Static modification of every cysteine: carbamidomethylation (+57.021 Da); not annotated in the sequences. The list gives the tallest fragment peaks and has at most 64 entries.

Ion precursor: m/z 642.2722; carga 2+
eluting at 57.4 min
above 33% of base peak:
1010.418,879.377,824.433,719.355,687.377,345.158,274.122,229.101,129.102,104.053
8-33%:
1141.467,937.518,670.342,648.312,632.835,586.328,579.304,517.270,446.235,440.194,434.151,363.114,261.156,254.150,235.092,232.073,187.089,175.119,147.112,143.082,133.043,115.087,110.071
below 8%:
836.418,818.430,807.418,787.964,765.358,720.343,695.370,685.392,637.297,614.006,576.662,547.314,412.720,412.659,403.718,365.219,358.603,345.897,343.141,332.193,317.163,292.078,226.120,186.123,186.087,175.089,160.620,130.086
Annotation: y_1 = 147.112; y_2 = 261.156; y_3 = 332.193; y_4 = 446.235; y_5 = 517.270; y_6 = 648.312; y_7 = 719.355; y_8 = 879.377; y_8++ = 440.194; y_9 = 1010.418; y_10 = 1141.467; b_2 = 143.082; b_3 = 274.122; y_1-H2O = 129.102; y_1-NH3 = 130.086; a_2 = 115.087; internal AN = 186.087; internal CA = 232.073; internal MC = 292.078; internal MCA = 363.114; internal CAMA = 434.151; immonium M = 104.053; immonium C(cam) = 133.043
ID: AAMMCAMANANK
Match confidence: high
Mods: only the fixed ones
Elemental formula: C49H86N16O16S4
Calculated monoisotopic mass: 1282.5291 Da
Mass error: +0.6 ppm
Share of listed intensity explained: 58%
Cleavages seen: 10 of 11
Protein: RIB43A-like with coiled-coils protein 1 (RIBC1, Q8N443)
Residues: 208-219
Observed mass: 1282.530 Da
Residues whose order the peaks leave open: none

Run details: Organism of origin: Homo sapiens. Conditions of this sample: material: ejaculated spermatozoa. Protease: trypsin. The technique used to fragment the peptides was HCD.